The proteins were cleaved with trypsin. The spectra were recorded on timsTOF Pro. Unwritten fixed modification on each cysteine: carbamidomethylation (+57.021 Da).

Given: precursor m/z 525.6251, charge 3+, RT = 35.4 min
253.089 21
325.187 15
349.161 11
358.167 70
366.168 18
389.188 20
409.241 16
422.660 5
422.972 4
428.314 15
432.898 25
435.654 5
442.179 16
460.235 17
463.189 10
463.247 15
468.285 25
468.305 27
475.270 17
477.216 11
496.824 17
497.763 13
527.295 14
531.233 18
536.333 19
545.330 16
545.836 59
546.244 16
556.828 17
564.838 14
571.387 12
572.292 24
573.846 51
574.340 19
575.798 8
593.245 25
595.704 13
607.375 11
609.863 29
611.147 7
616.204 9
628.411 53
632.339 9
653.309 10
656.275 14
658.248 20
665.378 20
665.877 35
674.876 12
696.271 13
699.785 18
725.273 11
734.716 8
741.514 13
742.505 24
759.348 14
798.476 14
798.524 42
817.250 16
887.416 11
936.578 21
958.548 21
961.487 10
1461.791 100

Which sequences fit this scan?
LDEAGPGHGLGLAIVR (confidence 99%)

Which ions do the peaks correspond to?
349.16,int GPGH
358.17,b3
468.29,y9 2+
545.33,y11 2+
571.39,y5
573.85,y12 2+
628.41,y6
665.38,y14-NH3 2+
759.35,b8-H2O
798.52,y8
1461.79,y15

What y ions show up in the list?
y5, y6, y8, y9, y11, y12 and y15.